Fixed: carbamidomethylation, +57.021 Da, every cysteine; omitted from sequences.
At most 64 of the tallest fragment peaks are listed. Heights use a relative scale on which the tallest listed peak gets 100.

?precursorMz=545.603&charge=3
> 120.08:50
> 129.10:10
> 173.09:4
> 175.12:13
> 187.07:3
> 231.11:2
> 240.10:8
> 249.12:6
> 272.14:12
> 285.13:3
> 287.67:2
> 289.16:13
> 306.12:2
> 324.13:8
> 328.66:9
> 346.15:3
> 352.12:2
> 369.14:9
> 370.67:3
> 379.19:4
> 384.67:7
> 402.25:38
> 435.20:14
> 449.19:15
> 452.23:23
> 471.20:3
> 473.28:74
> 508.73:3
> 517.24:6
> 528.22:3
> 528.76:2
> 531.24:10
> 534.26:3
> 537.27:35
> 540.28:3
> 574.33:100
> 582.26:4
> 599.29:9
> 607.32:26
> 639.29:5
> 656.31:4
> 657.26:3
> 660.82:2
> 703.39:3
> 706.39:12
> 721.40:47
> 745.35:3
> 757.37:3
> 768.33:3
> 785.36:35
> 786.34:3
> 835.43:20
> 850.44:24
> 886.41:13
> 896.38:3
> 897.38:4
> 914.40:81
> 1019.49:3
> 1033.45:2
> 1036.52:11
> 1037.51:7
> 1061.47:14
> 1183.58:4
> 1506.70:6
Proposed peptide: KGEHFGEEFTAINR
ID confidence: very strong
Elemental formula: C72H107N21O23
Bond coverage: 12 of 13
Protein: Glutathione S-transferase theta-1-like (LOC113501724, A0A7E5WE58)
Precursor neutral mass: 1633.787 Da
Order not fixed by the main ion series: G2-E3
Fragment matches:
y1: 175.12
y2: 289.16
y3: 402.25
y4: 473.28
y5: 574.33
y5²⁺: 287.67
y6: 721.40
y7: 850.44
y10: 1183.58
y11²⁺: 660.82
y13: 1506.70
b4: 452.23
b5: 599.29
b6: 656.31
b6²⁺: 328.66
b7: 785.36
b8: 914.40
b9: 1061.47
b9²⁺: 531.24
y2-NH3: 272.14
y6-H2O: 703.39
y13-NH3²⁺: 745.35
b4-NH3: 435.20
b5-NH3: 582.26
b6-NH3: 639.29
b7-NH3: 768.33
b7-NH3²⁺: 384.67
b8-NH3: 897.38
b8-NH3²⁺: 449.19
a8: 886.41
internal TA: 173.09
internal GE: 187.07
internal FT-H2O: 231.11
internal FT: 249.12
internal HF: 285.13
internal GEH: 324.13
internal GEHF: 471.20
imm(F): 120.08

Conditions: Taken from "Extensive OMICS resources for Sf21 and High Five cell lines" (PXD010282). Organisms in this study: Spodoptera frugiperda and Trichoplusia ni. The enzyme used for digestion was trypsin. Fragment peaks have been charge-reduced to 1+ wherever their charge could be determined.